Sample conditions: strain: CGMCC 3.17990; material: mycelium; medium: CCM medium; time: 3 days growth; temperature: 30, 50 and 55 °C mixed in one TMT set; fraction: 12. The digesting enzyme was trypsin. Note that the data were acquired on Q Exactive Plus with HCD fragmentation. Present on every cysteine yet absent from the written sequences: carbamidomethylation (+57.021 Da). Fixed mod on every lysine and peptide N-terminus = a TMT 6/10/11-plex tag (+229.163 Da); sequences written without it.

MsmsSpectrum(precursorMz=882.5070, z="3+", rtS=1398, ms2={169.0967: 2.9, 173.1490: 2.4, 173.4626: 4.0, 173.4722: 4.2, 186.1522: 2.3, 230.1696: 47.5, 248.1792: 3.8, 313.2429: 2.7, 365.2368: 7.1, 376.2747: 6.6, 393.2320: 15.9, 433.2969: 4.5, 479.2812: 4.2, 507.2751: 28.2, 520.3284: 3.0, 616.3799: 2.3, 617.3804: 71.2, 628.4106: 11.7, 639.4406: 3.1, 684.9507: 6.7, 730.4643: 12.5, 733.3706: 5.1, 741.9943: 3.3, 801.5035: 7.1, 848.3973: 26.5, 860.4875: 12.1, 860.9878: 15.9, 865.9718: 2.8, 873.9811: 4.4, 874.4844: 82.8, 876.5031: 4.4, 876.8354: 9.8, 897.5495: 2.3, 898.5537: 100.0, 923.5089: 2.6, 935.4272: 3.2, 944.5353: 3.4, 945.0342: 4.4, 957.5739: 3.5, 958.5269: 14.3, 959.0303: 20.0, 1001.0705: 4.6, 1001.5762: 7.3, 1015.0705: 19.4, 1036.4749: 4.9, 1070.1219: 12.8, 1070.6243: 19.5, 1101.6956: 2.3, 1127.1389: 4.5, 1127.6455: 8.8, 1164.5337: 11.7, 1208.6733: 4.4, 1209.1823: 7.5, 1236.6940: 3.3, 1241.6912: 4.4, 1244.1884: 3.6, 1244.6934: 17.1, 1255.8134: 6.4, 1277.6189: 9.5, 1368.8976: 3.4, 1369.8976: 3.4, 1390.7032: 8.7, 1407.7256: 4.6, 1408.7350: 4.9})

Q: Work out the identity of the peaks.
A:
y1: 376.27
y2: 433.30
y3: 520.33
y4: 617.38
y5: 730.46
y6: 801.50
y7: 898.55
y8: 1255.81
y8²⁺: 628.41
y9: 1368.90
y9²⁺: 684.95
y16²⁺: 1070.12
y17²⁺: 1127.14
b1: 393.23
b2: 507.28
b4: 733.37
b5: 848.40
b6: 935.43
b7: 1036.47
b8: 1164.53
b9: 1277.62
b10: 1390.70
b11²⁺: 874.48
b13²⁺: 958.53
b14²⁺: 1015.07
b11-NH3²⁺: 865.97
a1: 365.24
a2: 479.28
precursor-H2O³⁺: 876.50
precursor-NH3³⁺: 876.84
internal PA: 169.10
internal LKPA: 639.44
tag ion: 230.17
b13²⁺+i: 959.03
y16²⁺+i: 1070.62
y17²⁺+i: 1127.65
y9+i: 1369.90

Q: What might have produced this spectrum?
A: YNPEDSTQILKPALPSGK
Estimated confidence: 99%

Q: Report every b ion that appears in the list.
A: b1, b2, b4, b5, b6, b7, b8, b9, b10, b11, b13 and b14.